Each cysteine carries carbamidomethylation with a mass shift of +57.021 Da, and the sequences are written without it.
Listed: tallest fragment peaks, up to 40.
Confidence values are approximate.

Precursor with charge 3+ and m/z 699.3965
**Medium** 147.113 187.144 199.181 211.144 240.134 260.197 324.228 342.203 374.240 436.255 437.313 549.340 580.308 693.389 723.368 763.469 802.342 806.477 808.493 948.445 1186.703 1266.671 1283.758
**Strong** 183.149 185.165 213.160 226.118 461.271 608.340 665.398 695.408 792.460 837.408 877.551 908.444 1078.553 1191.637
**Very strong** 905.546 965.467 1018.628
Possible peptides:
1) LVEKPQPILLGANDFSNIK (almost certain, 99%)
Theoretical neutral mass: 2095.1677 Da
Error: -0.0 ppm
Intensity explained: 86%
Cleavages seen: 15 of 18
Measured neutral mass: 2095.168 Da
Marked peaks: y9 at 965.467; b8 at 905.546; b9 at 1018.628; a2 at 185.165; y10 at 1078.553; b6 at 695.408; a8 at 877.551; b7 at 792.460; y11 at 1191.637; y7 at 837.408; b2 at 213.160; y5 at 608.340; PI-CO internal at 183.149; y8 at 908.444; PQ internal at 226.118; y4 at 461.271; y6 at 723.368; y3 at 374.240; PQPI internal at 436.255; y9-NH3 at 948.445; PI internal at 211.144; y1 at 147.113; b5-H2O at 549.340; PIL internal at 324.228; p-H2O+++ at 693.389; b3 at 342.203; y2 at 260.197; PILL internal at 437.313

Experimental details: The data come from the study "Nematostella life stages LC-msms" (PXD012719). Sample origin: Nematostella vectensis. Enzyme: trypsin. Instrument | Q Exactive. Multiply charged fragments may be listed at their singly charged m/z, since the data were charge-deconvoluted.